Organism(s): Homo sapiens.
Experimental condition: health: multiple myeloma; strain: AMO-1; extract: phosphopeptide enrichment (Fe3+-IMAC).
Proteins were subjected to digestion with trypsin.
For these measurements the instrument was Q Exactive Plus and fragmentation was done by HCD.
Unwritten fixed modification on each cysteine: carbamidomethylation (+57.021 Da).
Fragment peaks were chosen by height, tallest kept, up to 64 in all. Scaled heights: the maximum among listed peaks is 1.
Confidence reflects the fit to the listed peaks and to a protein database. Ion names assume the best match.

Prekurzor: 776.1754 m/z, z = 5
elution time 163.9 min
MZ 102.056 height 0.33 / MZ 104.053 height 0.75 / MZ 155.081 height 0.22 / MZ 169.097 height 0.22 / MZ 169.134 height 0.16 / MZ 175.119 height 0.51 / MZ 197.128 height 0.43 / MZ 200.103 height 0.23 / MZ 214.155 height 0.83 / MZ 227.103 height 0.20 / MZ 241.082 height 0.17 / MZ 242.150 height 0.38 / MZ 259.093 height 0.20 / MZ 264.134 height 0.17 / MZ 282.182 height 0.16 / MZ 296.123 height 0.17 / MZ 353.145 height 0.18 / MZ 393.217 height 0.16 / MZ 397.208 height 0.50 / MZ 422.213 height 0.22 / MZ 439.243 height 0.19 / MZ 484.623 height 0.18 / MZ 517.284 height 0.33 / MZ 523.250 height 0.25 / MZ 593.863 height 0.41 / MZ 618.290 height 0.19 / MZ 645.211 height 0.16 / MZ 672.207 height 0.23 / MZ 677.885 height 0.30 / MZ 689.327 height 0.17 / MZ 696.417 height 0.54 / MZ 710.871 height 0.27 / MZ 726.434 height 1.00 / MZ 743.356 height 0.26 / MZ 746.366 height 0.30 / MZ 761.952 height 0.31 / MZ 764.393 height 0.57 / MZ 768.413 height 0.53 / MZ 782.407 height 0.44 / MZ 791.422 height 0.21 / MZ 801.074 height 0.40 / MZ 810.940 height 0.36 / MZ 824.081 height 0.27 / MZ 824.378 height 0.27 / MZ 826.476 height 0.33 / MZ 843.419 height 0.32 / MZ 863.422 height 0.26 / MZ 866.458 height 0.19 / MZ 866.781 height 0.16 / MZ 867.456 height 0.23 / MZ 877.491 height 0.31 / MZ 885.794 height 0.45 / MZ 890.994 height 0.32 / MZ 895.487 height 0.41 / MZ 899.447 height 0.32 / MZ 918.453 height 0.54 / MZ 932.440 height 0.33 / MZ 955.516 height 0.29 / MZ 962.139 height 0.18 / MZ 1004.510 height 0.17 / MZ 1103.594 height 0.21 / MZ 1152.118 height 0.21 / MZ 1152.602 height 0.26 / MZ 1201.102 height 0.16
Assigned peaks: 726.43 [y13-H3PO4^2] | 214.16 [a2] | 104.05 [imm(M)] | 764.39 [b8-H2O] | 696.42 [y6] | 175.12 [y1] | 397.21 [internal PALD] | 782.41 [b8] | 197.13 [internal PV] | 895.49 [b9] | 593.86 [y10^2] | 801.07 [y21^3] | 242.15 [b2] | 810.94 [y14^2] | 102.06 [imm(E)] | 826.48 [y15-H3PO4^2] | 517.28 [y13^3] | 890.99 [y16-H3PO4^2] | 761.95 [y14-H3PO4^2] | 955.52 [y17-H3PO4^2] | 523.25 [internal PPAQE] | 200.10 [internal AQ] | 155.08 [internal GP] | 169.10 [internal PA] | 1152.12 [y21-H3PO4^2] | 1103.59 [y20-H3PO4^2] | 227.10 [internal PE] | 259.09 [internal EE] | 866.46 [y15-H2O^2] | 241.08 [internal EE-H2O] | 1004.51 [y17^2] | 393.22 [b4-NH3] | 1201.10 [y21^2] | 169.13 [internal PV-CO] | 282.18 [internal LPA]
Peptide: QLPALDGSLMGPES[Phospho]PPAQEEEAPVS[Phospho]PHKKPAPQKR
Match confidence: good
Modified residues: phosphorylation on S14 and phosphorylation on S25; Molecular formula: C162H264N46O58P2S; Theoretical neutral mass: 3875.8319 Da; Mass error: +2.3 ppm; Explained intensity: 62%; Backbone bonds with an ion: 10 of 34; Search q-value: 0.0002; From protein: Protein KRI1 homolog (KRI1, Q8N9T8); Location: 615-649; Measured neutral mass: 3875.841 Da; Residues whose order the peaks leave open: Q1-L2, P3-S8, M10-S14, P15-Q18, P23-S25, P26-K29, P30-K34